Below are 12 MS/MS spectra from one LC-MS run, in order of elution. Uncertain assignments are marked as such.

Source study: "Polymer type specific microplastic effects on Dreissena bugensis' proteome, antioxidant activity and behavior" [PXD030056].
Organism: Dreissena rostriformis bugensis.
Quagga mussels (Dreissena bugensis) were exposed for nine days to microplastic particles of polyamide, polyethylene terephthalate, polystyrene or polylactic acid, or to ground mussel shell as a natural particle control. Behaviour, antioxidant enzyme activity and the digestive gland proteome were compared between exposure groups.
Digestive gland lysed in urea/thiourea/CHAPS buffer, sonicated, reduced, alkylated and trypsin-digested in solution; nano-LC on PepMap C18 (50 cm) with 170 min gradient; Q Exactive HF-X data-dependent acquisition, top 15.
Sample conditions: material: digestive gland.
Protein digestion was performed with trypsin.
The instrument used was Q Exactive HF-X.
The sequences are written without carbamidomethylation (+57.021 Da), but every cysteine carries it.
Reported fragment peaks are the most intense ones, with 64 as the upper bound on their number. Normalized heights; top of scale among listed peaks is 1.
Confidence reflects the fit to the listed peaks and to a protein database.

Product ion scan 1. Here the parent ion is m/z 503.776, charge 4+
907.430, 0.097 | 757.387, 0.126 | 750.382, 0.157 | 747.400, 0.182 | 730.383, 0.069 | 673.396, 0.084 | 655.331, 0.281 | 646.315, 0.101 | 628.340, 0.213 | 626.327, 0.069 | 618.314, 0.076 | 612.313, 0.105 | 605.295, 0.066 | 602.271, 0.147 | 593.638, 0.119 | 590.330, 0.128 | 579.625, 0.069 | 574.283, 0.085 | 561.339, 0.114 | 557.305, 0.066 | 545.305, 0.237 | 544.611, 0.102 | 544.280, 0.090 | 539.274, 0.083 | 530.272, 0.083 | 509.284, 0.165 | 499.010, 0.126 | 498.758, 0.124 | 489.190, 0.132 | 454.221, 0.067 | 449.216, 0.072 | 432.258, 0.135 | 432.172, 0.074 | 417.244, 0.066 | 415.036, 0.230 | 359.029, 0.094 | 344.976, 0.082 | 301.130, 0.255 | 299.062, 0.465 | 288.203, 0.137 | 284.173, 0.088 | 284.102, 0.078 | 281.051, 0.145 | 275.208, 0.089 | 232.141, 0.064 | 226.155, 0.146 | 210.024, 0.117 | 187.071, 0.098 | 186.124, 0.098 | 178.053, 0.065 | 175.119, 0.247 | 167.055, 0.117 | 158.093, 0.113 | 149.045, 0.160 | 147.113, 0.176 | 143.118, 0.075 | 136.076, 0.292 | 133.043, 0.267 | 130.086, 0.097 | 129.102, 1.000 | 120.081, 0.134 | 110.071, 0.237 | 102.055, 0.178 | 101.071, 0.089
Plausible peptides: {"KTGPKPELTEEQKQEIR at M+1": "90%"}
Peak identities: 175.119 -> y1 | 545.305 -> y4 | 628.340 -> y16^3 | 102.055 -> immonium E | 750.382 -> y12^2 | 288.203 -> y2 | 158.093 -> y1-17 | 101.071 -> immonium Q | 673.396 -> y5 | 530.272 -> y8^2 | 417.244 -> y3

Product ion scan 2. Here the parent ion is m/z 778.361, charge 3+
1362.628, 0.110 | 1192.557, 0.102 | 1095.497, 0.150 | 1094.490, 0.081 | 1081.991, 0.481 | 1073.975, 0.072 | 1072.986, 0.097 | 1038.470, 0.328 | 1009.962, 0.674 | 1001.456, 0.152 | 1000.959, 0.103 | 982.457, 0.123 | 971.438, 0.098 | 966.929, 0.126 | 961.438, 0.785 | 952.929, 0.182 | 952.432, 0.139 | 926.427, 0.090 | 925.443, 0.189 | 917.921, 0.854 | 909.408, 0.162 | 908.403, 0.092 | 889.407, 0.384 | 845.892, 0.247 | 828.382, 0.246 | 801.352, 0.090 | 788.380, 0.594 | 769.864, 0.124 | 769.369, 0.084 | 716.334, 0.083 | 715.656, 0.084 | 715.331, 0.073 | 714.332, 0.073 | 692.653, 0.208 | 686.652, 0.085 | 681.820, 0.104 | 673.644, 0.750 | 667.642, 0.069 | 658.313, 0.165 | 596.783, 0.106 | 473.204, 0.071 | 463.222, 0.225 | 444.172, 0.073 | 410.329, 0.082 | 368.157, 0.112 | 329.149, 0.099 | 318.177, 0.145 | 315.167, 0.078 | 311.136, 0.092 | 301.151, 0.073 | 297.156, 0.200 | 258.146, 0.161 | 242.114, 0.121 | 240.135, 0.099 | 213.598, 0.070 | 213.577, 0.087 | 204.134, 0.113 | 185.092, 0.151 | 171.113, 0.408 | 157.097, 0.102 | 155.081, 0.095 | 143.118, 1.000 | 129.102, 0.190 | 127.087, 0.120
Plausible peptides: {"GISGPSGSDGRP[Oxidation]GPP[Oxidation]GPP[Oxidation]GPGGENGK": "70%"}
Peak identities: 143.118 -> a2 | 917.921 -> y20^2 | 961.438 -> y21^2 | 1009.962 -> y22^2 | 788.380 -> y17^2 | 1081.991 -> y24^2 | 171.113 -> b2 | 889.407 -> y19^2 | 1038.470 -> y23^2 | 845.892 -> y18^2 | 828.382 -> y9 | 463.222 -> y10^2 | 692.653 -> y23^3 | 297.156 -> b4-18 | 129.102 -> y1-18 | 925.443 -> y10 | 952.929 -> y21-17^2 | 658.313 -> y7 | 909.408 -> y20-17^2 | 258.146 -> b3 | 1001.456 -> y22-17^2 | 185.092 -> internal-PS | 1095.497 -> y12 | 318.177 -> y3 | 952.432 -> y21-18^2 | 982.457 -> y11 | 242.114 -> internal-SGP | 127.087 -> internal-GP-28 | 204.134 -> y2 | 1362.628 -> y15 | 596.783 -> y13^2 | 681.820 -> y15^2 | 1000.959 -> y22-18^2 | 1192.557 -> y13 | 157.097 -> internal-PS-28 | 240.135 -> b3-18 | 1072.986 -> y24-18^2 | 155.081 -> internal-GP | 908.403 -> y10-17 | 801.352 -> b18-17^2 | 315.167 -> b4 | 444.172 -> internal-PSGSD | 715.331 -> y8 | 301.151 -> y3-17

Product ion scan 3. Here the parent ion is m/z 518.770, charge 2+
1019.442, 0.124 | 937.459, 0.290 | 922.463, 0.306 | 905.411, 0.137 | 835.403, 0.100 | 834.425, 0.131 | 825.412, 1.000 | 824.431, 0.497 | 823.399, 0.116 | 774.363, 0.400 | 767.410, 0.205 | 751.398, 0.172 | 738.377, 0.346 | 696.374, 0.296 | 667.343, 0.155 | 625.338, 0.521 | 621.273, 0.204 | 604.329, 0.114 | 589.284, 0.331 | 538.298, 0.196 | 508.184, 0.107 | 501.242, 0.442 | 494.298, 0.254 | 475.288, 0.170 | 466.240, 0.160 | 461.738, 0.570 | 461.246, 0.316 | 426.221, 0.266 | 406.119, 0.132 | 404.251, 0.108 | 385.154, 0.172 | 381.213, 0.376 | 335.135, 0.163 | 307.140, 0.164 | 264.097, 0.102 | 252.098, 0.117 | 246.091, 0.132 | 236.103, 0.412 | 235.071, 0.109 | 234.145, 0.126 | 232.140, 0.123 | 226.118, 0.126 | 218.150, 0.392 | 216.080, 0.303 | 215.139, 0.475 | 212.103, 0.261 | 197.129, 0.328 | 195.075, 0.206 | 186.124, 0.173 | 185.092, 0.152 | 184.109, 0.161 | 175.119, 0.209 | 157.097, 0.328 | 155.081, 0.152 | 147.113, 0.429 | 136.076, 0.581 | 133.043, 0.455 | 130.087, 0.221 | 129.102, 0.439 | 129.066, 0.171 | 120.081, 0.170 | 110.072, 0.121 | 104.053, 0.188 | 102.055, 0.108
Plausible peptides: {"VGEFEAGISK": "99%"}
Peak identities: 129.102 -> a2 | 147.113 -> y1 | 157.097 -> b2 | 937.459 -> y9 | 130.087 -> y1-17 | 751.398 -> y7 | 475.288 -> y5 | 120.081 -> immonium F | 234.145 -> y2 | 604.329 -> y6 | 404.251 -> y4 | 102.055 -> immonium E

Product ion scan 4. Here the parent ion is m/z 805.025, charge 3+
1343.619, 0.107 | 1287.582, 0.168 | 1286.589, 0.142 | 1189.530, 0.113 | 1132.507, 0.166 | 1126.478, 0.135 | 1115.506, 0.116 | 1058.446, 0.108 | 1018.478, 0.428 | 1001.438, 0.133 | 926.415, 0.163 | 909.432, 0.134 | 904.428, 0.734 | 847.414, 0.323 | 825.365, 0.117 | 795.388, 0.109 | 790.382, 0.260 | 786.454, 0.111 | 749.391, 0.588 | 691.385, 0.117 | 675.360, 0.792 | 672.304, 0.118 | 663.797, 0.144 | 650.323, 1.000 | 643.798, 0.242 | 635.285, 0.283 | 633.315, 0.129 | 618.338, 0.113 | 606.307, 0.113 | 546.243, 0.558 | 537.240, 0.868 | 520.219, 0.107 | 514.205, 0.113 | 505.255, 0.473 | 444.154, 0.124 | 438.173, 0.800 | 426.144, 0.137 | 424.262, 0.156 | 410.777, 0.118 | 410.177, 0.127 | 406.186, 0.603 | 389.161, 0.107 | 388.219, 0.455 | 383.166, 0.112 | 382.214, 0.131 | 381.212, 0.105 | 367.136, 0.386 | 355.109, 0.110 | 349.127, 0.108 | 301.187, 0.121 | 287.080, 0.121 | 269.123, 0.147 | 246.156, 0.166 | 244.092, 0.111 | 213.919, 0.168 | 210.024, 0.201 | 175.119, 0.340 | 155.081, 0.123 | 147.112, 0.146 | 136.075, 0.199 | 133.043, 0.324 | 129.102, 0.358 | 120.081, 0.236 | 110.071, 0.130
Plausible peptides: {"DNHAVLVCCGPGNNGGDGLVCAR at M+1": "99%"}
Peak identities: 650.323 -> b6 | 537.240 -> b5 | 438.173 -> b4 | 675.360 -> y6 | 904.428 -> y9 | 406.186 -> y3 | 749.391 -> b7 | 505.255 -> y4 | 1018.478 -> y10 | 367.136 -> b3 | 175.119 -> y1 | 133.043 -> immonium C(cam) | 847.414 -> y8 | 635.285 -> y13-17^2 | 790.382 -> y7 | 643.798 -> y13^2 | 1287.582 -> y13 iso1 | 1132.507 -> y11 | 246.156 -> y2 | 269.123 -> b5^2 | 663.797 -> y14-17^2 | 1286.589 -> y13 | 1126.478 -> b10 | 909.432 -> b8 | 1001.438 -> y10-17 | 110.071 -> immonium H | 410.177 -> a4 | 155.081 -> internal-GP | 672.304 -> y14^2 | 618.338 -> y5 | 1189.530 -> y12 | 383.166 -> internal-PGNN | 349.127 -> b3-18 | 1343.619 -> y14 | 520.219 -> b5-17 | 389.161 -> y3-17

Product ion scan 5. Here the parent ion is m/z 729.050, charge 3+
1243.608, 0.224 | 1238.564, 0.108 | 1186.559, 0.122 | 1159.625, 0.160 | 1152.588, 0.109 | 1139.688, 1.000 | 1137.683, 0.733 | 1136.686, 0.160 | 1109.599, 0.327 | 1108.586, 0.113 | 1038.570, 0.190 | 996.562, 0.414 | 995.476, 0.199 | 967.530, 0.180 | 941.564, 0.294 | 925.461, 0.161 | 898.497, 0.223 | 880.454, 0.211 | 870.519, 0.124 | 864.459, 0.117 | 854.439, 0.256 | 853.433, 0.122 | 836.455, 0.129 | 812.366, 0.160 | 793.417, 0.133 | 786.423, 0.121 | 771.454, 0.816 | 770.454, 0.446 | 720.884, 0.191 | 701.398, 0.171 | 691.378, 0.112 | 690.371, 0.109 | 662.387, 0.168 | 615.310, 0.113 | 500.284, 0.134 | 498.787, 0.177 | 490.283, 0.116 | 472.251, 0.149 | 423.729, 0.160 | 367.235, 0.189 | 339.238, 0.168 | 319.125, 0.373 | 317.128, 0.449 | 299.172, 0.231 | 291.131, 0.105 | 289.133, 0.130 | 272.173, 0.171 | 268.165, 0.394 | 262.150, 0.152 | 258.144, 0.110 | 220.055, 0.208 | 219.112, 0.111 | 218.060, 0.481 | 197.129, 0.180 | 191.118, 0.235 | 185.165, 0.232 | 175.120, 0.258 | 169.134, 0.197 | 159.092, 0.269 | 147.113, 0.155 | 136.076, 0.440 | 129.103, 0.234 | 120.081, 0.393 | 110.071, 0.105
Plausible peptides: {"VRTDTKYPAGFMDVITIEK at M+1": "75%"}
Peak identities: 136.076 -> immonium Y | 120.081 -> b2-17^2 | 129.103 -> y1-18 | 701.398 -> b6 | 423.729 -> b7-18^2 | 147.113 -> y1 | 472.251 -> b4 | 864.459 -> b7 | 490.283 -> y4 | 258.144 -> y2-18 | 1152.588 -> y10

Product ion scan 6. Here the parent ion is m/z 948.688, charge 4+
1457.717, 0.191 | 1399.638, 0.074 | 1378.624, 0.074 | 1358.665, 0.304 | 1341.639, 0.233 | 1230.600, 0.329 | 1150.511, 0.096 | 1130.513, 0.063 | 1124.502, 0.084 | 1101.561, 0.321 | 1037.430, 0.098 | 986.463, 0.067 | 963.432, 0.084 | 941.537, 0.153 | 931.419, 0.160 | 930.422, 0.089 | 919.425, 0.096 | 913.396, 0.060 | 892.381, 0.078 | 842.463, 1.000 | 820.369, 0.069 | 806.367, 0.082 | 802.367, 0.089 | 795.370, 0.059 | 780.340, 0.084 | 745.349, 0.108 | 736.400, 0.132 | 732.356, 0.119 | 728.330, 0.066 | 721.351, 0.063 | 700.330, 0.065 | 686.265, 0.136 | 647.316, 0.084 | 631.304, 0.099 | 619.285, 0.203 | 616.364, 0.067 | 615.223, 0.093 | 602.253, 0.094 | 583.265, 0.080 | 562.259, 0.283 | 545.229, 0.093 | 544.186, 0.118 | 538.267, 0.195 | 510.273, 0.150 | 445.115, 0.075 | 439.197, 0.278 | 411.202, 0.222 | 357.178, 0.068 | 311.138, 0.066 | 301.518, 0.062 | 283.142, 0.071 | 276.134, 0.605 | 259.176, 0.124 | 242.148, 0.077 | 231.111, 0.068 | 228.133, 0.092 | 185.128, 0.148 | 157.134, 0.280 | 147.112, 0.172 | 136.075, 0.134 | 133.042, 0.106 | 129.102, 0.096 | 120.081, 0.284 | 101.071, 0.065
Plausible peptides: {"AIGCPGNWDHIVQQQGMFSYTGLNEHQSEQMVK at M+2": "55%"}
Peak identities: 120.081 -> immonium F | 157.134 -> a2 | 1341.639 -> y23^2 | 147.112 -> y1 | 185.128 -> b2 | 136.075 -> immonium Y | 133.042 -> immonium C(cam) | 129.102 -> y1-18 | 930.422 -> y32^4 | 780.340 -> b14-17^2 | 242.148 -> b3 | 1399.638 -> y12 | 986.463 -> y8 | 700.330 -> y12^2 | 101.071 -> immonium Q | 721.351 -> y6

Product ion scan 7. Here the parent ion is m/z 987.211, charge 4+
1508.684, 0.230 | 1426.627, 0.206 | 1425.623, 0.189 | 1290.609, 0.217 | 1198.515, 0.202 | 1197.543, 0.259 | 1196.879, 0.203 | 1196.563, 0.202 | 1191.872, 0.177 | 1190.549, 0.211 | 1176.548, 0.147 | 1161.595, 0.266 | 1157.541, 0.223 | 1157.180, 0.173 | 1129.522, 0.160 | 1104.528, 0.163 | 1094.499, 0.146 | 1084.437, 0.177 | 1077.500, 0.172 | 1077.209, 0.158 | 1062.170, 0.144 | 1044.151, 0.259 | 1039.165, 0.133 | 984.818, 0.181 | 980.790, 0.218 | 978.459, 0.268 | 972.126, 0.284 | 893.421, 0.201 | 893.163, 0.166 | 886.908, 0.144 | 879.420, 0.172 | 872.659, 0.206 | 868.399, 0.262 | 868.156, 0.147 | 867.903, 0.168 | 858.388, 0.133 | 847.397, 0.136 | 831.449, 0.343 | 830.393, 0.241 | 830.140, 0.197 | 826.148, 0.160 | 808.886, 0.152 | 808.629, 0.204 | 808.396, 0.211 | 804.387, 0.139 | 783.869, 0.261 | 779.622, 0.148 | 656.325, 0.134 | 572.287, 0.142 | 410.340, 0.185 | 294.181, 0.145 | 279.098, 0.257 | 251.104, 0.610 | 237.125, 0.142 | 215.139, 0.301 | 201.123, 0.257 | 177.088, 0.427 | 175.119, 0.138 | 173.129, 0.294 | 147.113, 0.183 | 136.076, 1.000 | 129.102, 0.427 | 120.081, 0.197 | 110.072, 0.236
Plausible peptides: {"DYFGAHTYELLDKPGTFIHTNWTGHGGNVSSTTYSA at M+1": "85%"}
Peak identities: 136.076 -> immonium Y | 251.104 -> a2 | 177.088 -> y2 | 978.459 -> b17^2 | 1044.151 -> b28^3 | 1197.543 -> b10 | 279.098 -> b2 | 110.072 -> immonium H | 1508.684 -> b27^2 | 1426.627 -> b12 iso1 | 1196.563 -> y23^2 | 120.081 -> immonium F | 1425.623 -> b12 | 1084.437 -> b9

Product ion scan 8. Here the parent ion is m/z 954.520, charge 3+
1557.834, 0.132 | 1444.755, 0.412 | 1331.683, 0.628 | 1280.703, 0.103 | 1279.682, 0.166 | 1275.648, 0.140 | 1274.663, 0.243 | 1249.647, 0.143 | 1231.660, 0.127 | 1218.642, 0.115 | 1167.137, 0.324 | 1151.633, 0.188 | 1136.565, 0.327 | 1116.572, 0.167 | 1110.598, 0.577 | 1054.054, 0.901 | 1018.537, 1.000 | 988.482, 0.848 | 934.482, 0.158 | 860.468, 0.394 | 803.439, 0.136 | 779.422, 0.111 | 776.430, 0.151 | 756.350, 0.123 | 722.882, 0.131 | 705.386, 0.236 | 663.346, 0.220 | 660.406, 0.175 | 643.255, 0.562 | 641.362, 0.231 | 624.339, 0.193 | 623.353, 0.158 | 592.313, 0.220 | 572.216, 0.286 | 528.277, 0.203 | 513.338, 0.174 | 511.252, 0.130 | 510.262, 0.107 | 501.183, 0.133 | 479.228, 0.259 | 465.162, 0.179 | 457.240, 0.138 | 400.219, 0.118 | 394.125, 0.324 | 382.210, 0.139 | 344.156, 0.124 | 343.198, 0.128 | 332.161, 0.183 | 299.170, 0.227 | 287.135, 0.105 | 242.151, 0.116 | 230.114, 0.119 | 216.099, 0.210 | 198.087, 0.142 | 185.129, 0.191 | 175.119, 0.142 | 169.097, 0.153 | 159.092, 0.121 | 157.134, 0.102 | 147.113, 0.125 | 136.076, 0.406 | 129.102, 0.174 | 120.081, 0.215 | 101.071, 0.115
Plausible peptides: {"LANTQLIAPAYFILGGTKPGEGCVITR at M+1": "99%"}
Peak identities: 1018.537 -> y19^2 | 1054.054 -> y20^2 | 988.482 -> y9 | 1331.683 -> y13 | 1110.598 -> y21^2 | 1444.755 -> y14 | 136.076 -> immonium Y | 1167.137 -> y22^2 | 479.228 -> internal-PAYF | 1274.663 -> y12 | 641.362 -> b6 | 299.170 -> b3 | 592.313 -> internal-PAYFI | 120.081 -> immonium F | 216.099 -> internal-NT | 528.277 -> b5 | 624.339 -> b6-17 | 185.129 -> b2 | 332.161 -> internal-PAY | 1116.572 -> y10 | 623.353 -> b6-18 | 934.482 -> y17^2 | 169.097 -> internal-AP | 198.087 -> internal-NT-18 | 175.119 -> y1 | 382.210 -> b4-18 | 457.240 -> internal-NTQL | 1557.834 -> y15 | 722.882 -> y14^2 | 511.252 -> b5-17 | 343.198 -> internal-TQL | 344.156 -> internal-NTQ | 230.114 -> internal-TQ | 400.219 -> b4 | 242.151 -> internal-QL | 101.071 -> immonium Q | 779.422 -> y15^2 | 510.262 -> b5-18 | 287.135 -> internal-ANT | 157.134 -> a2

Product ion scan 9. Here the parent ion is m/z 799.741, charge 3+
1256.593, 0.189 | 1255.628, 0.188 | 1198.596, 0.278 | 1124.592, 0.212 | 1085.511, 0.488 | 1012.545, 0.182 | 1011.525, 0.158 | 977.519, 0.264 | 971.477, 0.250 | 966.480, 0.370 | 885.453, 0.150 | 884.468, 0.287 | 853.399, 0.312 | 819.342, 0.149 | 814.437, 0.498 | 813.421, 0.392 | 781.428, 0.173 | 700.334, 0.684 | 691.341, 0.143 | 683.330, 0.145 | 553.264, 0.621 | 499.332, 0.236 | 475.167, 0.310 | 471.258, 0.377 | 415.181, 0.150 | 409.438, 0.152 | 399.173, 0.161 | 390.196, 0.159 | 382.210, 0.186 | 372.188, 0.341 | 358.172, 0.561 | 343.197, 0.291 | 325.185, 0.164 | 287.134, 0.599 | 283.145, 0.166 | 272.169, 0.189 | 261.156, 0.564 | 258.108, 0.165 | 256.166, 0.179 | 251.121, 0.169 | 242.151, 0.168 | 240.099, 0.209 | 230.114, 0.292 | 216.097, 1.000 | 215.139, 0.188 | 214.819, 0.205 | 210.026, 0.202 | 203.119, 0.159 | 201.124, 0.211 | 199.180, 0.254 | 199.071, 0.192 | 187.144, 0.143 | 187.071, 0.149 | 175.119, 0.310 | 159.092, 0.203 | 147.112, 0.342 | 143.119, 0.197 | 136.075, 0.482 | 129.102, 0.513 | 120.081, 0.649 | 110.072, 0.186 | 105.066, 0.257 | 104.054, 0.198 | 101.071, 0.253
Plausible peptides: {"SQAAITQLAEQGLNSALFYENK at M+1": "90%", "SQAAITQ[Deamidated]LAEQGLNSALFYENK": "10%"}
Either deamidation, or the instrument picked a heavier isotope.
Peak identities (first sequence): 216.097 -> b2 | 700.334 -> y5 | 120.081 -> immonium F | 553.264 -> y4 | 287.134 -> b3 | 261.156 -> y2 | 358.172 -> b4 | 129.102 -> y1-18 | 1085.511 -> y9 | 136.075 -> immonium Y | 813.421 -> y6 | 471.258 -> b5 | 147.112 -> y1 | 372.188 -> y3-18 | 230.114 -> internal-TQ | 343.197 -> internal-ITQ | 884.468 -> b9 | 1198.596 -> b12 | 101.071 -> immonium Q | 971.477 -> y8 | 240.099 -> internal-EQ-18 | 199.071 -> b2-17 | 215.139 -> internal-IT | 1255.628 -> y11 | 256.166 -> internal-AAI | 242.151 -> internal-QL | 258.108 -> internal-EQ | 325.185 -> internal-ITQ-18 | 390.196 -> y3 | 1011.525 -> y18-17^2 | 683.330 -> b7-17 | 187.144 -> internal-IT-28

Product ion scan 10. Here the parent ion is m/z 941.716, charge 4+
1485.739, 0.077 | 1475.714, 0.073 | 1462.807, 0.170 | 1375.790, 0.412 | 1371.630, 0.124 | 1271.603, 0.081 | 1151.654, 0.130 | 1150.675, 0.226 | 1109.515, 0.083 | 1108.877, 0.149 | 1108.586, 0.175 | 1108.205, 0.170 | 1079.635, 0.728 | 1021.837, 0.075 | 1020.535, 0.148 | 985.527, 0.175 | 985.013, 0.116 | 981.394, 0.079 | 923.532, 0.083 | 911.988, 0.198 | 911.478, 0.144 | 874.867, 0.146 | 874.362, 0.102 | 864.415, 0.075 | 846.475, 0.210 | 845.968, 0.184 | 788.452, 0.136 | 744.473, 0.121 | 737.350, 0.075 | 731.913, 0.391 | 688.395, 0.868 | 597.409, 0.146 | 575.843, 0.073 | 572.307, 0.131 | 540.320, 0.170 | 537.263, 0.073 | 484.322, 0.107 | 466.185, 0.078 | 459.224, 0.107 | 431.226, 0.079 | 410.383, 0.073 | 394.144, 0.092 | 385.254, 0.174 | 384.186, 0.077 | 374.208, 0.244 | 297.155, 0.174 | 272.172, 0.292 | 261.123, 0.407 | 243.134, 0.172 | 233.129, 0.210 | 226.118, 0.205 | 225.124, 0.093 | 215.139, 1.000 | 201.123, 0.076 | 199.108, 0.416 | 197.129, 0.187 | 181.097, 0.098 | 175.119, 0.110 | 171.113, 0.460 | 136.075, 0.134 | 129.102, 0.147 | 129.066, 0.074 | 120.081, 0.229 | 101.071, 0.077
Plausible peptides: {"EIPTPYIYEDDKCVAFMDISPQAPTHFLVIPR at M+1": "99%"}
Peak identities: 215.139 -> a2 | 688.395 -> y12^2 | 1079.635 -> y9 | 171.113 -> internal-VA | 199.108 -> internal-PT | 1375.790 -> y12 | 261.123 -> internal-PY | 731.913 -> y13^2 | 272.172 -> y2 | 374.208 -> internal-PYI | 120.081 -> immonium F | 1150.675 -> y10 | 233.129 -> internal-PY-28 | 846.475 -> y15^2 iso1 | 226.118 -> internal-PQ | 911.988 -> y16^2 iso1 | 845.968 -> y15^2 | 297.155 -> internal-PQA | 385.254 -> y3 | 243.134 -> b2 | 1462.807 -> y13 | 1108.205 -> y28^3 | 540.320 -> y9^2 | 1020.535 -> y18^2 | 597.409 -> y5 | 911.478 -> y16^2 | 788.452 -> y14^2 | 136.075 -> immonium Y | 572.307 -> internal-PTPYI | 744.473 -> y6 | 985.013 -> y17^2 | 175.119 -> y1 | 484.322 -> y4 | 459.224 -> internal-PTPY | 181.097 -> internal-PT-18 | 225.124 -> b2-18 | 394.144 -> internal-FMD | 101.071 -> immonium Q | 384.186 -> internal-SPQA | 201.123 -> internal-IS | 575.843 -> y10^2

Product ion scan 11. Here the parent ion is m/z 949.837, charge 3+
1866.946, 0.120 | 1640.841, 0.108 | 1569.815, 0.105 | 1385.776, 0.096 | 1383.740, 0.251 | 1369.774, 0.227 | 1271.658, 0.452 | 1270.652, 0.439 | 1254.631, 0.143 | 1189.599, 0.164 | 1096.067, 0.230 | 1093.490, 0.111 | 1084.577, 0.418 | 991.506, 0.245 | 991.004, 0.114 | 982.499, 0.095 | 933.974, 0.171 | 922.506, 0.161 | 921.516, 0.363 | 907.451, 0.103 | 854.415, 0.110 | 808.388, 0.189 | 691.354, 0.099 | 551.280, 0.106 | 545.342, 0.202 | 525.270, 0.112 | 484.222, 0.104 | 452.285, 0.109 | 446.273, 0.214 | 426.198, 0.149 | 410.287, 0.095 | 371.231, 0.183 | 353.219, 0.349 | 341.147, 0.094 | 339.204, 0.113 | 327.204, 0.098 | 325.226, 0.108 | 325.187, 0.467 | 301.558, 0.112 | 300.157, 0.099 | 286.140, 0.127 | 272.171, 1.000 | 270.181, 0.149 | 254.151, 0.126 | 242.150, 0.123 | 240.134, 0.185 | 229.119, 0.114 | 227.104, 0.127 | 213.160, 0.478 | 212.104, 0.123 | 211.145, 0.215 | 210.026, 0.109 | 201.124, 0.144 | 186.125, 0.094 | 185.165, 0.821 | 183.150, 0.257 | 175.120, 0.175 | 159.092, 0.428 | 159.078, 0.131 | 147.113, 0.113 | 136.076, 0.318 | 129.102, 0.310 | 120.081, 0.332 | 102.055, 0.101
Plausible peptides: {"VIGTVGEPINPEAWLWYYNVVGNKK at M+1": "99%"}
Peak identities: 185.165 -> a2 | 213.160 -> b2 | 325.187 -> internal-PIN | 1271.658 -> y10 iso1 | 1270.652 -> y10 | 159.092 -> immonium W | 1084.577 -> y9 | 921.516 -> y8 | 353.219 -> b4-18 | 136.076 -> immonium Y | 129.102 -> y1-18 | 183.150 -> internal-PI-28 | 1383.740 -> y11 | 991.506 -> y16^2 iso1 | 1096.067 -> y18^2 | 211.145 -> internal-PI | 446.273 -> y4 | 545.342 -> y5 | 371.231 -> b4 | 933.974 -> y15^2 | 1189.599 -> b12-17 | 270.181 -> b3 | 201.124 -> internal-TV | 159.078 -> internal-GT | 227.104 -> internal-EP | 286.140 -> internal-VGE | 212.104 -> internal-NP | 1866.946 -> y15 | 991.004 -> y16^2 | 147.113 -> y1 | 452.285 -> b5-18 | 1640.841 -> y13 | 551.280 -> internal-PINPE | 1569.815 -> y12 | 484.222 -> internal-PEAW | 102.055 -> immonium E | 982.499 -> y16-17^2 | 341.147 -> internal-NPE

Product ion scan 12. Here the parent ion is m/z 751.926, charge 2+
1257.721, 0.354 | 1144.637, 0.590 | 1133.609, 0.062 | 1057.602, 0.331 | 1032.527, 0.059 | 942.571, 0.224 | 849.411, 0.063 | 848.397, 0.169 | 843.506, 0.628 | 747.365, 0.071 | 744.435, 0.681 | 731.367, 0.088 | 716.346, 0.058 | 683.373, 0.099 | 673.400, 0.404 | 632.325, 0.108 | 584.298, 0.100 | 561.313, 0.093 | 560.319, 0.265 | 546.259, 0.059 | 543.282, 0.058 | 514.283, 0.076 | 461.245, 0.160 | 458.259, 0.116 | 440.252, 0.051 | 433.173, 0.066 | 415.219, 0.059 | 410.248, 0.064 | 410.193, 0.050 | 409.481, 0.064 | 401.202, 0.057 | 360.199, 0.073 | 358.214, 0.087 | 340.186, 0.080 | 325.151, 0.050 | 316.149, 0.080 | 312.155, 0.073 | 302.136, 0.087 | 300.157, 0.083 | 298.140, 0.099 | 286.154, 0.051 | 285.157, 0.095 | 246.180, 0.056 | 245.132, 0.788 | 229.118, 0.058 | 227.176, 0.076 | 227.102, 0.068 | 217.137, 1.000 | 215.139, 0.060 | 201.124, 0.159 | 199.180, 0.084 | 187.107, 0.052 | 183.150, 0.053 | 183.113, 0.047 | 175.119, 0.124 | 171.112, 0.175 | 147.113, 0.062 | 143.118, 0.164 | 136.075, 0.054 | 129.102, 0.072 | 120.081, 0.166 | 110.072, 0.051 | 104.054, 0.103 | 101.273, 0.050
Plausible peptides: {"M[Oxidation]IIADVVAIVTGGAR at M+1": "99%"}
Peak identities: 744.435 -> y8 | 843.506 -> y9 | 673.400 -> y7 | 1057.602 -> y11 | 560.319 -> y6 | 942.571 -> y10 | 461.245 -> y5 | 175.119 -> y1 | 104.054 -> immonium M | 300.157 -> internal-IAD | 360.199 -> y4 | 543.282 -> y6-17 | 286.154 -> y3-17